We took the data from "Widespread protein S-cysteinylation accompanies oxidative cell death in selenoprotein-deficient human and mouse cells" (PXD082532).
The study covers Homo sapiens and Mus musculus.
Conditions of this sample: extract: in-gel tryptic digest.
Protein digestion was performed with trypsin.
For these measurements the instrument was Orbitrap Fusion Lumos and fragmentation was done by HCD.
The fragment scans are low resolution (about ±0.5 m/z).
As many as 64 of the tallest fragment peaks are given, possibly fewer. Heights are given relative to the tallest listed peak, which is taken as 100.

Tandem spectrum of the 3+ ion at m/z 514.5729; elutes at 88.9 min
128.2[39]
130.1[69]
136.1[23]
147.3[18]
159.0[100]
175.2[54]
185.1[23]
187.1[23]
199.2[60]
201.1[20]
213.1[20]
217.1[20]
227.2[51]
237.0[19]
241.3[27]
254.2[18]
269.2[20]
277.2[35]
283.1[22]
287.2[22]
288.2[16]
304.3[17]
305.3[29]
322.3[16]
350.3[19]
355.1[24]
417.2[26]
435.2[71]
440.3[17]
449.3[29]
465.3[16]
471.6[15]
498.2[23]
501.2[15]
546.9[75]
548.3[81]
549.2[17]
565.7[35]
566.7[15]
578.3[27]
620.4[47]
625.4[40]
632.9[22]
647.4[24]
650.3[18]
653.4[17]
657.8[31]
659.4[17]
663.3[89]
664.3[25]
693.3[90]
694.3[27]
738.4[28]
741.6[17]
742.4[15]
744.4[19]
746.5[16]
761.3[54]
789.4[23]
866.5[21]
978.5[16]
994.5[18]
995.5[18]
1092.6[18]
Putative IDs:
1. [Acetyl]-HGIVEDWDLMER - moderate, 75%
Measured neutral mass: 1540.697 Da
Interpreted peaks: y1 at 175.2, y2 at 304.3, y3 at 435.2, y4 at 548.3, y5 at 663.3, y10^2 at 653.4, b2 at 237.0, b3 at 350.3, b4 at 449.3, b5 at 578.3, b6 at 693.3, b7^2 at 440.3, b8 at 994.5, b8^2 at 498.2, y3-18 at 417.2, a3 at 322.3, Imm-W at 159.0, y4 M+1 at 549.2, y5 M+1 at 664.3, b6 M+1 at 694.3